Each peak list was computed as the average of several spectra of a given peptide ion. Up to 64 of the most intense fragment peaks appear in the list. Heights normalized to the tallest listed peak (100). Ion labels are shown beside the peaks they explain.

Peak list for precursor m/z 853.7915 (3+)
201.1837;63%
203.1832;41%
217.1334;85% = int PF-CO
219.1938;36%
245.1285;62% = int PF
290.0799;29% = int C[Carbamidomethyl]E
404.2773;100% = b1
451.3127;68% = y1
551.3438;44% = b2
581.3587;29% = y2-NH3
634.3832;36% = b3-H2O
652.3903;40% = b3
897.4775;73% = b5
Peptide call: [iTRAQ8plex]-VFTMNLSAPFIC[Carbamidomethyl]EFFK[iTRAQ8plex]
How sure: 0.90
Modifications: an iTRAQ 8-plex tag on the N-terminus, carbamidomethylation on C12 and an iTRAQ 8-plex tag on K16; Theoretical neutral mass: 2558.3527 Da; Cleavages seen: 5 of 15; Order taken from the database: M4-N5, L6-F15

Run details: Sample species: Arabidopsis thaliana. Fragmentation by HCD.